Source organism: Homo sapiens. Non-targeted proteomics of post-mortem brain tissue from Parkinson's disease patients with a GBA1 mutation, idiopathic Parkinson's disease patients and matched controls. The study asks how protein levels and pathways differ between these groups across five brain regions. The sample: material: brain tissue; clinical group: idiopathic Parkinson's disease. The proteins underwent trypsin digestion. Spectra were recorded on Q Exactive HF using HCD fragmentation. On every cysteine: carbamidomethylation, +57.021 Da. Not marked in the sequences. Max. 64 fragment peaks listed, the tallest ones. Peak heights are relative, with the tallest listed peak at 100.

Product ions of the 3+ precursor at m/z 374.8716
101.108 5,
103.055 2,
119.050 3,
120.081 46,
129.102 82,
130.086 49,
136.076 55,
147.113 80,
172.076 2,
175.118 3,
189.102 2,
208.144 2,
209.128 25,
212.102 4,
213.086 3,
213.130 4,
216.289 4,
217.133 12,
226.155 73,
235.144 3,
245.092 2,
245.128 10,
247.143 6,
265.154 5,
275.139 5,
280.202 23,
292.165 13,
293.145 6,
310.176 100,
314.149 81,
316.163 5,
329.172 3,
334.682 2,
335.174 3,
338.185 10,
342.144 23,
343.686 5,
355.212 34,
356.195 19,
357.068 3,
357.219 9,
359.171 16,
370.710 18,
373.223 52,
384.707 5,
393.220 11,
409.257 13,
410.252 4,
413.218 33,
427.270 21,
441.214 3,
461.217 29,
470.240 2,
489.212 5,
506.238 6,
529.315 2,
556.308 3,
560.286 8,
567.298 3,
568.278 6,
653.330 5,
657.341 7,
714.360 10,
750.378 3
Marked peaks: {"101.108": "a1", "120.081": "immonium F", "129.102": "y1-H2O", "130.086": "y1-NH3", "136.076": "immonium Y", "147.113": "y1", "208.144": "b2-H2O", "209.128": "b2-NH3", "217.133": "internal-PF-CO", "226.155": "b2", "245.092": "internal-D(-18.01)F", "245.128": "internal-PF", "247.143": "internal-FV", "292.165": "y2-H2O", "310.176": "y2", "342.144": "internal-FPD(-18.01)", "355.212": "b3-H2O", "356.195": "b3-NH3", "373.223": "b3", "441.214": "internal-PD(-18.01)FV", "489.212": "internal-FPD(-18.01)F", "556.308": "y4", "653.330": "y5", "714.360": "b6", "750.378": "y6"}
Proposed sequence: KPFPD(-18.01)FVYK
Assignment confidence: 0.90
Other candidates: -
Modified residues: dehydration on D5
Share of listed intensity explained: 66%
Protein match: Dihydropyrimidinase-related protein 2 (DPYSL2, Q16555)
Taxon: Homo sapiens
Measured neutral mass: 1121.593 Da